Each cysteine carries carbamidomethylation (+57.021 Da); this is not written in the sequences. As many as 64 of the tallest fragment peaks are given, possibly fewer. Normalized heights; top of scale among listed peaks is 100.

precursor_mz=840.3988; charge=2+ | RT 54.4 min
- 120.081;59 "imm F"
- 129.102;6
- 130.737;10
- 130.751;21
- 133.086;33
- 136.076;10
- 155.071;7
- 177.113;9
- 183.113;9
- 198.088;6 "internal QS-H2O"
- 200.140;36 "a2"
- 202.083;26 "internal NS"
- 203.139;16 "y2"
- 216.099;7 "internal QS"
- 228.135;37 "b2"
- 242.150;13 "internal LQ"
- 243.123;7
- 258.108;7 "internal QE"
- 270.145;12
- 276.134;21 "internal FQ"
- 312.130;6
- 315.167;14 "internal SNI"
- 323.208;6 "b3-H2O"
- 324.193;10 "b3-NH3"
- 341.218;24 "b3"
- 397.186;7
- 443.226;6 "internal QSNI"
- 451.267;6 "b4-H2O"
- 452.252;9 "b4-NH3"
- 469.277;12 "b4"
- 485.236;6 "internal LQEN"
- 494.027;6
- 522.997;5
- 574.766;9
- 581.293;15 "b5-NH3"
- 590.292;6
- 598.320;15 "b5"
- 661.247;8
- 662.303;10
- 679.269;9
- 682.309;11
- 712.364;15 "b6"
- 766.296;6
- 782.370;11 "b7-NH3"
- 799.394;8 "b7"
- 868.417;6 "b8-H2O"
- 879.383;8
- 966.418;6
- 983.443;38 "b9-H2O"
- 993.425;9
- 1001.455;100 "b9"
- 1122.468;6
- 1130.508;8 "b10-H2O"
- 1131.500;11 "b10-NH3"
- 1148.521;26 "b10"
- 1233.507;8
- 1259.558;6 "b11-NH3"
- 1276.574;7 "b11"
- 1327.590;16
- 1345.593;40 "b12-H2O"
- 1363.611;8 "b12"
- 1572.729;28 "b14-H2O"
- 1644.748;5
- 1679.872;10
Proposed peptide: QVLQENSSDFQSNIA (high, 99%)
Modified residues: none
Chemical formula: C70H110N20O28
Calculated monoisotopic mass: 1678.7798 Da
Precursor error: +1.9 ppm
Matched intensity: 71%
Cleavages seen: 11 of 14
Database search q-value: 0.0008
Measured neutral mass: 1678.783 Da
Stretches of unproven order: Q1-V2, S8-D9, I14-A15

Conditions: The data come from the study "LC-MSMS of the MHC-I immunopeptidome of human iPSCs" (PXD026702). Taxon: Homo sapiens. Enzyme field: none; sample not digested. Source instrument: Q Exactive HF.